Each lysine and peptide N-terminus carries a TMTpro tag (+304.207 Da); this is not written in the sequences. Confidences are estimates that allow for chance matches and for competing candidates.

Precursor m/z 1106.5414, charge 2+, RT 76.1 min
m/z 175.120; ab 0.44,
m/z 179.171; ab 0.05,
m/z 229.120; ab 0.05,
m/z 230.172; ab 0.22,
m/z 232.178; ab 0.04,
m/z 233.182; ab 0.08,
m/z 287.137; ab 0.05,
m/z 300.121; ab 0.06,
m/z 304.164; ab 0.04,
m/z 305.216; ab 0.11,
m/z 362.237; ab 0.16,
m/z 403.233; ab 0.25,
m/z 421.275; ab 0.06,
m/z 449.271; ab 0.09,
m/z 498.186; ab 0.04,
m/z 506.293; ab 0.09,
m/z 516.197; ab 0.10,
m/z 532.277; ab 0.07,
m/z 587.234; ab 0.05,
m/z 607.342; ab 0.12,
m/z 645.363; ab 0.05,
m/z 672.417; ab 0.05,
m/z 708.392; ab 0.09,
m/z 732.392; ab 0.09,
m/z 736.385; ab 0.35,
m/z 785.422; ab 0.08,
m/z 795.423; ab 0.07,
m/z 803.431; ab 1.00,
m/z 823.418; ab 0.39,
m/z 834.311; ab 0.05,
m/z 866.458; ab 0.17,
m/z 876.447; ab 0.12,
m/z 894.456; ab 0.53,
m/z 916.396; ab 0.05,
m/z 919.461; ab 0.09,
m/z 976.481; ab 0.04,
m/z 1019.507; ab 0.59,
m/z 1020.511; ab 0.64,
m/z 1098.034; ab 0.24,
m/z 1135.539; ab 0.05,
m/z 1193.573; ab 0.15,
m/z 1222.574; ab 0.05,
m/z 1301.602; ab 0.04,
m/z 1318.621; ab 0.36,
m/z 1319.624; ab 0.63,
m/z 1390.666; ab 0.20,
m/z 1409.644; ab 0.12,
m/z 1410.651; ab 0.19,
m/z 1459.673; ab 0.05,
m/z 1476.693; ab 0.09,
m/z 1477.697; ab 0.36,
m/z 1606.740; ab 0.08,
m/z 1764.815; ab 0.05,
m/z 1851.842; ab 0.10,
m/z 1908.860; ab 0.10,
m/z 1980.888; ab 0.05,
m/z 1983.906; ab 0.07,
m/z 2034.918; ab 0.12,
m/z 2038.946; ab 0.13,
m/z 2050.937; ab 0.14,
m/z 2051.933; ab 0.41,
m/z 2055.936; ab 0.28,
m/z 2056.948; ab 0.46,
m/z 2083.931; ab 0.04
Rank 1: GSGTESAPSDTDASLEVER
Est. probability: 99%
Other candidates: none close
Modified residues: only the fixed ones
Elemental formula: C83[13C]7H147N23[15N]2O39
Calculated monoisotopic mass: 2211.0464 Da
Precursor error: +9.9 ppm
Matched intensity: 64%
Backbone bonds with an ion: 15 of 18
Protein: Tectonin beta-propeller repeat-containing protein 1 (Tecpr1, Q80VP0)
Residues: 405-423
Measured neutral mass: 2211.068 Da
Residues whose order the peaks leave open: P8-D10, T11-D12
What each peak is:
m/z 175.120; ab 0.44; label y1,
m/z 179.171; ab 0.05; label n/a,
m/z 229.120; ab 0.05; label internal-EV,
m/z 230.172; ab 0.22; label n/a,
m/z 232.178; ab 0.04; label n/a,
m/z 233.182; ab 0.08; label n/a,
m/z 287.137; ab 0.05; label y2-NH3,
m/z 300.121; ab 0.06; label internal-PSD,
m/z 304.164; ab 0.04; label y2,
m/z 305.216; ab 0.11; label intact tag,
m/z 362.237; ab 0.16; label b1,
m/z 403.233; ab 0.25; label y3,
m/z 421.275; ab 0.06; label a2,
m/z 449.271; ab 0.09; label b2,
m/z 498.186; ab 0.04; label n/a,
m/z 506.293; ab 0.09; label b3,
m/z 516.197; ab 0.10; label internal-PSDTD,
m/z 532.277; ab 0.07; label y4,
m/z 587.234; ab 0.05; label internal-PSDTDA,
m/z 607.342; ab 0.12; label b4,
m/z 645.363; ab 0.05; label y5,
m/z 672.417; ab 0.05; label n/a,
m/z 708.392; ab 0.09; label a5,
m/z 732.392; ab 0.09; label y6,
m/z 736.385; ab 0.35; label b5,
m/z 785.422; ab 0.08; label y7-H2O,
m/z 795.423; ab 0.07; label a6,
m/z 803.431; ab 1.00; label y7,
m/z 823.418; ab 0.39; label b6,
m/z 834.311; ab 0.05; label n/a,
m/z 866.458; ab 0.17; label a7,
m/z 876.447; ab 0.12; label b7-H2O,
m/z 894.456; ab 0.53; label b7,
m/z 916.396; ab 0.05; label n/a,
m/z 919.461; ab 0.09; label n/a,
m/z 976.481; ab 0.04; label n/a,
m/z 1019.507; ab 0.59; label y9,
m/z 1020.511; ab 0.64; label y9 13C,
m/z 1098.034; ab 0.24; label precursor-NH3++,
m/z 1135.539; ab 0.05; label n/a,
m/z 1193.573; ab 0.15; label b10,
m/z 1222.574; ab 0.05; label n/a,
m/z 1301.602; ab 0.04; label y12-NH3,
m/z 1318.621; ab 0.36; label y12,
m/z 1319.624; ab 0.63; label n/a,
m/z 1390.666; ab 0.20; label n/a,
m/z 1409.644; ab 0.12; label b12,
m/z 1410.651; ab 0.19; label b12 13C,
m/z 1459.673; ab 0.05; label y14-NH3,
m/z 1476.693; ab 0.09; label y14,
m/z 1477.697; ab 0.36; label n/a,
m/z 1606.740; ab 0.08; label n/a,
m/z 1764.815; ab 0.05; label n/a,
m/z 1851.842; ab 0.10; label n/a,
m/z 1908.860; ab 0.10; label n/a,
m/z 1980.888; ab 0.05; label n/a,
m/z 1983.906; ab 0.07; label n/a,
m/z 2034.918; ab 0.12; label n/a,
m/z 2038.946; ab 0.13; label n/a,
m/z 2050.937; ab 0.14; label n/a,
m/z 2051.933; ab 0.41; label n/a,
m/z 2055.936; ab 0.28; label n/a,
m/z 2056.948; ab 0.46; label n/a,
m/z 2083.931; ab 0.04; label n/a

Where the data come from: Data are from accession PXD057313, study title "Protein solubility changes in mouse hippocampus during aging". In terms of species, the sample is from Mus musculus. Hippocampal tissue fractions run on short gels, in-gel trypsin digestion, TMT18-plex labelling, pooled, basic pH RP fractionation, nano C18 90 min gradient LC-MS/MS on Orbitrap Exploris 480, data-dependent HCD. Sample conditions: run type: fraction series; material: hippocampus; fraction: 8. Digestion: trypsin. Instrument: Orbitrap Exploris 480 (fragmentation by HCD).